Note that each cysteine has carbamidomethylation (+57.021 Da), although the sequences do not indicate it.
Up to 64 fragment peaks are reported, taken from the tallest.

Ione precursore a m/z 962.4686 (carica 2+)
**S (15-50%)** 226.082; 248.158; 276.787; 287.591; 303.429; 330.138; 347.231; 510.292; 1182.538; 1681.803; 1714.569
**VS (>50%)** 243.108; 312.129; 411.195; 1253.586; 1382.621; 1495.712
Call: NQSVIEADQNDSLYVTK (prob. 0.99)
Chemical formula: C81H130N22O32 | Monoisotopic mass: 1922.9222 Da | Bond coverage: 9 of 16 | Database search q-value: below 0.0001 | From protein: Lysophospholipase L2 (BATR1942_13040, A0ABM5M070) | Location: 154-170 | Species: Bacillus atrophaeus
Peak annotations: [(226.082, "b2-NH3"), (243.108, "b2"), (248.158, "y2"), (312.129, "b3-H2O"), (330.138, "b3"), (347.231, "y3"), (411.195, "b4-H2O"), (510.292, "y4"), (1182.538, "y10"), (1253.586, "y11"), (1382.621, "y12"), (1495.712, "y13"), (1681.803, "y15")]

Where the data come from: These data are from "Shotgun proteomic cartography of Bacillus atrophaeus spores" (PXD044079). In terms of species, the sample is from Bacillus atrophaeus ATCC 9372. The sample: strain: ATCC 9372; material: spores; extract: SDS-PAGE single band, trypsin digest. Proteins were proteolysed with trypsin. Spectrometer: Q Exactive HF.